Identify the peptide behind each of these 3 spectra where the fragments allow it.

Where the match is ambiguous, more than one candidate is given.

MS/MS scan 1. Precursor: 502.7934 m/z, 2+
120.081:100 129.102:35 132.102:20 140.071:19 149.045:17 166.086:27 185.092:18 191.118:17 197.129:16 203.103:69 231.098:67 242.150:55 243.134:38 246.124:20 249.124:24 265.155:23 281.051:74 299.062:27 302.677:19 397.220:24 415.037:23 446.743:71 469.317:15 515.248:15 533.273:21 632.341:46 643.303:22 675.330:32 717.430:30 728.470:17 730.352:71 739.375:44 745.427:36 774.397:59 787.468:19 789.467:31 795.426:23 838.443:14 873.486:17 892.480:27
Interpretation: FEKQVLQL
Certainty: near certain
Explained peaks:
120.081,imm F
132.102,y1+
242.150,y2-H2O+
243.134,y2-NH3+
249.124,a2+
469.317,KQVL internal
533.273,b4+
632.341,b5+
717.430,a6+
728.470,y6+
745.427,b6+
873.486,b7+

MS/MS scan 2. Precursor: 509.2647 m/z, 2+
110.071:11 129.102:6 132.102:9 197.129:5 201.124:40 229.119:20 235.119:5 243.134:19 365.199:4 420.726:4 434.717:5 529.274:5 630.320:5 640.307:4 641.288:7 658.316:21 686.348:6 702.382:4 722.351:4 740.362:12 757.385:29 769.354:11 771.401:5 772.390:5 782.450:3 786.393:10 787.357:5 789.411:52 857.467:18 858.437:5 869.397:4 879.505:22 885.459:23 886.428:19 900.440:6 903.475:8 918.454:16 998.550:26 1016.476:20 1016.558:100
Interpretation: DLSGREVEL
Certainty: likely
Other candidates: VESKQNAEL - long shot
More than one sequence is compatible with the scan.
Explained peaks for the first candidate:
132.102,y1+
201.124,a2+
229.119,b2+
243.134,y2-H2O+
529.274,b5+
630.320,a6+
640.307,b6-H2O+
641.288,b6-NH3+
658.316,b6+
702.382,y6+
740.362,b7-NH3+
757.385,b7+
771.401,y7-H2O+
772.390,y7-NH3+
789.411,y7+
858.437,a8+
869.397,b8-NH3+
886.428,b8+

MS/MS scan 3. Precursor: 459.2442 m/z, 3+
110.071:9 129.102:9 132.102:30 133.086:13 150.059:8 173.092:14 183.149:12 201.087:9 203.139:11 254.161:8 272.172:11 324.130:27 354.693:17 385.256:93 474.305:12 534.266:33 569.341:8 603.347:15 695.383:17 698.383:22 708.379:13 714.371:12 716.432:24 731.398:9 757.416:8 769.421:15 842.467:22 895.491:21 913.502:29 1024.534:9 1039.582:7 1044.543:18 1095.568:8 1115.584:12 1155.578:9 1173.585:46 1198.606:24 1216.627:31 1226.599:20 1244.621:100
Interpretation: REKNWKAMEAL
Certainty: near certain
Explained peaks:
132.102,y1+
173.092,EA-CO internal
201.087,EA internal
203.139,y2+
714.371,b5+
842.467,b6+
895.491,b7-H2O+
913.502,b7+
1044.543,b8+
1155.578,b9-H2O+
1173.585,b9+
1216.627,a10+
1244.621,b10+

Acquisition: Source species: Homo sapiens. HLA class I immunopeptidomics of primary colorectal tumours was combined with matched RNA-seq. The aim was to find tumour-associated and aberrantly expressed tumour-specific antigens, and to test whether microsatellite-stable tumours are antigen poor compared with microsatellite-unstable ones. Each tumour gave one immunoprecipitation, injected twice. No protease was added before measurement. Instrument: Orbitrap Ascend.